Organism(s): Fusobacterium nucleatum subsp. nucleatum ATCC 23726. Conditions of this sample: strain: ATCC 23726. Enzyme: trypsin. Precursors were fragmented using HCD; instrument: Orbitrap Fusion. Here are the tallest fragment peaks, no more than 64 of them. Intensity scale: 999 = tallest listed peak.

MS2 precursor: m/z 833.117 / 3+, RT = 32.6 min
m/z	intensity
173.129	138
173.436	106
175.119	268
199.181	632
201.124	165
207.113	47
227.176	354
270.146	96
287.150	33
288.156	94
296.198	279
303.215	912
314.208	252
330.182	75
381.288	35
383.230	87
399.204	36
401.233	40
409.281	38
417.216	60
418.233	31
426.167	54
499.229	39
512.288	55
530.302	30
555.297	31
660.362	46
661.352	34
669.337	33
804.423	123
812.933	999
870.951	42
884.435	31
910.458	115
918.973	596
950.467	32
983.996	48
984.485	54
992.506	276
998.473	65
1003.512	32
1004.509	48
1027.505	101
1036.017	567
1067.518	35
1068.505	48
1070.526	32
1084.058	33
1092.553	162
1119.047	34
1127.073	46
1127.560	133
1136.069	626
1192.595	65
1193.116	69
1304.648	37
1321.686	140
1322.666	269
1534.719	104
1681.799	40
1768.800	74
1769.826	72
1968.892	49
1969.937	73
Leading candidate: LLSLSFPDFRPLINNTNHDKR [firm, 99%]
Modifications: none; Formula: C112H177N33O32; Calculated monoisotopic mass: 2496.3237 Da; Bonds covered: 14 of 20; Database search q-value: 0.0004; Protein match: DNA polymerase III, beta subunit (dnaN, D5RAM5); Residues: 230-250
Annotated peaks:
173.129  internal-LS-CO
175.119  y1
199.181  a2
201.124  internal-LS
227.176  b2
270.146  internal-SLS-H2O
288.156  internal-SLS
296.198  b3-H2O
303.215  y2
314.208  b3
409.281  b4-H2O
418.233  y3
555.297  y4
661.352  y11^2+
669.337  y5
804.423  y13-NH3^2+
812.933  y13^2+
884.435  y7
910.458  y15-NH3^2+
918.973  y15^2+
983.996  y16-NH3^2+
992.506  y16^2+
998.473  y8
1027.505  y17-NH3^2+
1036.017  y17^2+
1084.058  y18-NH3^2+
1092.553  y18^2+
1127.073  y19-H2O^2+
1127.560  y19-NH3^2+
1136.069  y19^2+
1304.648  y11-NH3
1321.686  y11